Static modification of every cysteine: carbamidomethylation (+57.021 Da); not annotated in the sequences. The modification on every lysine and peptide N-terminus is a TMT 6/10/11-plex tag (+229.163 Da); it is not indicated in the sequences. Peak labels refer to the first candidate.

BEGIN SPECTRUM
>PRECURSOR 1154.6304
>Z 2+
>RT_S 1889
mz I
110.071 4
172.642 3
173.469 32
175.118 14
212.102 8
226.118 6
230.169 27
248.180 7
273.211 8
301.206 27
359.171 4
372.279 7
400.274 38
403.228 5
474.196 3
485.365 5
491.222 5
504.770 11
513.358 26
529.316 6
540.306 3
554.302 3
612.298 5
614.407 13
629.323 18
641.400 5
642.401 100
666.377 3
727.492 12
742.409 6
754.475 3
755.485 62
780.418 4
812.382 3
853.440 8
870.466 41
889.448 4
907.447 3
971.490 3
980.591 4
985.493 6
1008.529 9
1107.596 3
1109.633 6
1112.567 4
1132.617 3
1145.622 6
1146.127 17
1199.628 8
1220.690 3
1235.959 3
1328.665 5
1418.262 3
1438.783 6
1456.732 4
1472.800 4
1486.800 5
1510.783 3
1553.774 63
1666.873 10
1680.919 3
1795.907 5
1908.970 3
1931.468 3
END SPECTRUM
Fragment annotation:
175.12 → y1 +R
403.23 → y3 +VE
629.32 → y5 +PE
742.41 → y6 +L
870.47 → y7 +Q
985.49 → y8 +D
1199.63 → y10 +TI
1328.67 → y11 +E
1456.73 → y12 +Q
1553.77 → y13 +P
1666.87 → y14 +L
1795.91 → y15 +E
1908.97 → y16 +L
301.21 → b1 +A
400.27 → b2 +V
513.36 → b3 +L
642.40 → b4 +E
755.49 → b5 +L
980.59 → b7 +PQ
1109.63 → b8 +E
1438.78 → b11 +TID
612.30 → y5-NH3
853.44 → y7-NH3
889.45 → y15-H2O++
273.21 → a1
372.28 → a2
485.37 → a3
614.41 → a4
727.49 → a5
1145.62 → precursor-H2O++
1146.13 → precursor-NH3++
226.12 → internal PQ
230.17 → whole tag
Shortlist:
- AVLELPQETIDQLPEVER, near certain
Theoretical neutral mass: 2307.2525 Da
Precursor mass error: -2.7 ppm
Share of listed intensity explained: 78%
Backbone bonds with an ion: 14 of 17
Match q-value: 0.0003
Precursor neutral mass: 2307.246 Da

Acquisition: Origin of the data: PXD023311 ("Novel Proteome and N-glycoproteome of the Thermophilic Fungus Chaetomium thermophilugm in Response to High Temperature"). The sample was taken from Thermochaetoides thermophila. Recorded for this sample: strain: CGMCC 3.17990; material: mycelium; medium: CCM medium; time: 3 days growth; temperature: 30, 50 and 55 °C mixed in one TMT set; fraction: 7. Proteins were subjected to digestion with trypsin. Run on Q Exactive Plus, fragmented with HCD.